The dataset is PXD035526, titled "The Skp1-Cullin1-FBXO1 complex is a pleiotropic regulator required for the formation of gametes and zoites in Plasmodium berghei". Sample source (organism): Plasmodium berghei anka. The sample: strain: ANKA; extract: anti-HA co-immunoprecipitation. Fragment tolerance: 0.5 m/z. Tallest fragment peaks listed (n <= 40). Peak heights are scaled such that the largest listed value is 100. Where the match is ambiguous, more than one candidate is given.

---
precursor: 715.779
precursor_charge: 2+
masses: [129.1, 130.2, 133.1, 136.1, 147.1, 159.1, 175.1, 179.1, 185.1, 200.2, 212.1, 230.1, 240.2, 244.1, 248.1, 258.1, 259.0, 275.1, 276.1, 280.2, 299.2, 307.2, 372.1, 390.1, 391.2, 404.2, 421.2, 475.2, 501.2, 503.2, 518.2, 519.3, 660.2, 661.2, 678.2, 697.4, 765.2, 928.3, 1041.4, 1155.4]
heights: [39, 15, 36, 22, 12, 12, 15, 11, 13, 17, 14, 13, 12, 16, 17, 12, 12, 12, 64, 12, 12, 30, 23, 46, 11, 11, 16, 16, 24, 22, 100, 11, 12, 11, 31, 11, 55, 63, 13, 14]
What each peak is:
| m/z | ion |
|---|---|
| 147.1 | y(1)+ +K |
| 307.2 | y(2)+ +C[Carbamidomethyl] |
| 421.2 | y(3)+ +N |
| 518.2 | y(4)+ +P |
| 678.2 | y(5)+ +C[Carbamidomethyl] |
| 765.2 | y(6)+ +S |
| 928.3 | y(7)+ +Y |
| 1041.4 | y(8)+ +L |
| 1155.4 | y(9)+ +N |
| 276.1 | b(2)+ +DC[Carbamidomethyl] |
| 390.1 | b(3)+ +N |
| 503.2 | b(4)+ +L |
| 129.1 | y(1)-H2O+ |
| 404.2 | y(3)-NH3+ |
| 501.2 | y(4)-NH3+ |
| 660.2 | y(5)-H2O+ |
| 258.1 | b(2)-H2O+ |
| 372.1 | b(3)-H2O+ |
| 248.1 | a(2)+ |
| 475.2 | a(4)+ |
| 136.1 | Y immonium |
| 391.2 | b(3)+ M+1 |
| 519.3 | y(4)+ M+1 |
Candidate: DC[Carbamidomethyl]NLYSC[Carbamidomethyl]PNC[Carbamidomethyl]K
Estimated confidence: confident, 99%
Modified residues: carbamidomethylation on C2, carbamidomethylation on C7 and carbamidomethylation on C10
Theoretical neutral mass: 1429.5425 Da
Explained intensity: 73%
Observed mass: 1429.543 Da
Order not shown by the fragments: D1-C2